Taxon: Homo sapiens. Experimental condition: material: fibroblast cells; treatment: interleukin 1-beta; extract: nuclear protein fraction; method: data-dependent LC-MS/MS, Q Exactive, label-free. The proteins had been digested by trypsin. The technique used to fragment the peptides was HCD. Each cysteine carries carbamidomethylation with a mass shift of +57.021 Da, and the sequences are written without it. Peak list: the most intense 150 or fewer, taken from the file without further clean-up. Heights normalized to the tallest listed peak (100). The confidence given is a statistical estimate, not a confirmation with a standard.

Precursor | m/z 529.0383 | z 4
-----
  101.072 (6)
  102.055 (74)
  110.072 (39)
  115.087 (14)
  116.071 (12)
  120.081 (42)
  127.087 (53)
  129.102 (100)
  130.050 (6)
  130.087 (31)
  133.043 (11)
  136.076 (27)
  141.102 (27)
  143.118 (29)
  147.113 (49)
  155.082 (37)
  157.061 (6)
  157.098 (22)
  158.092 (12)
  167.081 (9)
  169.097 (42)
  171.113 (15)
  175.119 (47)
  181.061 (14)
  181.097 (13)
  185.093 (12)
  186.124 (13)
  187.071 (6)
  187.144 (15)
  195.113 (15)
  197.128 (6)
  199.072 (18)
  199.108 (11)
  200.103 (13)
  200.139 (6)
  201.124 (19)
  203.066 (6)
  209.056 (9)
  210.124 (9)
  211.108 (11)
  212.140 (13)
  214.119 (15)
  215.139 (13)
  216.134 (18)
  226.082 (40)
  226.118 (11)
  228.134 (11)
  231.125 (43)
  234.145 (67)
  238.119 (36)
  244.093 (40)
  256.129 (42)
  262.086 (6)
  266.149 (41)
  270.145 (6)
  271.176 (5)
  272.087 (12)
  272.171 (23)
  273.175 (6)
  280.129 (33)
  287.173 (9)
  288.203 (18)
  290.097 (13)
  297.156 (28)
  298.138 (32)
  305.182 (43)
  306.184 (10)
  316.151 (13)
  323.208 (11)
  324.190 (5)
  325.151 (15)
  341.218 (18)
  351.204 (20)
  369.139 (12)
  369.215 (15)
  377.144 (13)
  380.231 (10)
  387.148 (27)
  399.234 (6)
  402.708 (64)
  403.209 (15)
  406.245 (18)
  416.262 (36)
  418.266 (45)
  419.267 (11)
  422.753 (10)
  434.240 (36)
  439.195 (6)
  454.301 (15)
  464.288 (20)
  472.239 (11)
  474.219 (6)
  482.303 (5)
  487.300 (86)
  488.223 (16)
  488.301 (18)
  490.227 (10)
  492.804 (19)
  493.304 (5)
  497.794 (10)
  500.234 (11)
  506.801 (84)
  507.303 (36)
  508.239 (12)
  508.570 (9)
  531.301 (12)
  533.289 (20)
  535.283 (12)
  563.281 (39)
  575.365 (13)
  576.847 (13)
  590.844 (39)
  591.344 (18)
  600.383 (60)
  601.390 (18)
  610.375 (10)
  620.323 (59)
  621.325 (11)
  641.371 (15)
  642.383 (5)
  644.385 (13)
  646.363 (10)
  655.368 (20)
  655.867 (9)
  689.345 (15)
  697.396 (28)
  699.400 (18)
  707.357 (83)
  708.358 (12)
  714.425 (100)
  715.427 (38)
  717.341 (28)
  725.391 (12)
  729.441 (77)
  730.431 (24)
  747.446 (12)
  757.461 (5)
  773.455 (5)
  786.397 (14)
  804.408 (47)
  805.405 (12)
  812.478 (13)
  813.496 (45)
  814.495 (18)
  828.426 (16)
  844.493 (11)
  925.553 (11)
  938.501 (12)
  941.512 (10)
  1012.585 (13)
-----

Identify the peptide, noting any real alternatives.
GPTLLKHPPAPAEPSSDLASK - 99%

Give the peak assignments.
129.102 y(1)-H2O+; 506.801 b(10)++; 707.357 y(7)+; 729.441 b(7)-H2O+; 102.055 imm. E; 234.145 y(2)+; 402.708 y(8)++; 620.323 y(6)+; 127.087 a(2)+; 147.113 y(1)+; 804.408 y(8)+; 418.266 y(4)+; 305.182 y(3)+; 256.129 b(3)+; 266.149 int PPA; 563.281 int PPAPAE; 110.072 imm. H; 590.844 b(12)++; 155.082 b(2)+; 507.303 b(10)++ isotope; 238.119 b(3)-H2O+; 434.240 int PPAPA; 280.129 int PAE-H2O; 298.138 int PAE; 130.087 y(1)-NH3+; 387.148 int PSSD; 730.431 b(7)-NH3+; 655.368 b(13)++; 533.289 y(5)+; 464.288 b(5)-H2O+; 351.204 b(4)-H2O+; 201.124 y(4)-NH3++; 591.344 b(12)++ isotope; 216.134 y(2)-H2O+; 341.218 a(4)+; 454.301 a(5)+; 369.215 b(4)+; 689.345 y(7)-H2O+; 403.209 int HPPA; 786.397 y(8)-H2O+; 316.151 int SDL; 290.097 int SSD; 1012.585 b(10)+; 805.405 y(8)+ isotope; 272.087 int SSD-H2O; 708.358 y(7)+ isotope; 747.446 b(7)+; 419.267 y(4)+ isotope; 621.325 y(6)+ isotope; 500.234 int PSSDL; 228.134 a(3)+; 422.753 b(8)++; 306.184 y(3)+ isotope; 646.363 b(13)-H2O++; 497.794 b(10)-H2O++; 655.867 b(13)++ isotope; 287.173 y(3)-H2O+; 482.303 b(5)+

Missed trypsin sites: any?
1, located after K6.

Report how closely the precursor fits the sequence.
Theory gives m/z 529.0377; the error is then +1.2 ppm.